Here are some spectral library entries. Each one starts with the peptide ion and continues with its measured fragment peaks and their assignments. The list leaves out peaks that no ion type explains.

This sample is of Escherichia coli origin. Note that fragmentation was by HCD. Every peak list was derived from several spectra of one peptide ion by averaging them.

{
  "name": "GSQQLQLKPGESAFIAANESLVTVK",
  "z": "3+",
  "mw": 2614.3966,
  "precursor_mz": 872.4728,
  "peaks": [[1031.578, 999, "y10"], [960.539, 666, "y9"], [229.156, 465, "y2-NH3"], [889.503, 411, "y8"], [347.230, 399, "y3"], [1144.662, 338, "y11"], [755.409, 229, "b7"], [284.125, 219, "int. PGE"], [446.299, 186, "y4"], [1471.765, 184, "b14"], [1291.725, 174, "y12"], [646.416, 173, "y6"], [775.451, 142, "y7"], [855.440, 135, "b17-NH3^2+"], [401.177, 130, "b4"], [589.264, 129, "int. PGESAF"], [497.240, 116, "b5-NH3"], [931.008, 116, "y18^2+"], [1014.550, 113, "y10-NH3"], [642.322, 107, "b6"], [738.383, 101, "b7-NH3"], [756.403, 101, "b7 iso1"], [737.392, 94, "b7-H2O"], [246.182, 92, "y2"], [371.158, 90, "int. PGES"], [215.140, 86, "y4-NH3^2+"], [559.382, 83, "y5"], [625.292, 77, "b6-NH3"], [273.120, 65, "b3"], [255.109, 63, "b3-H2O"]]
}
Est. probability: 99%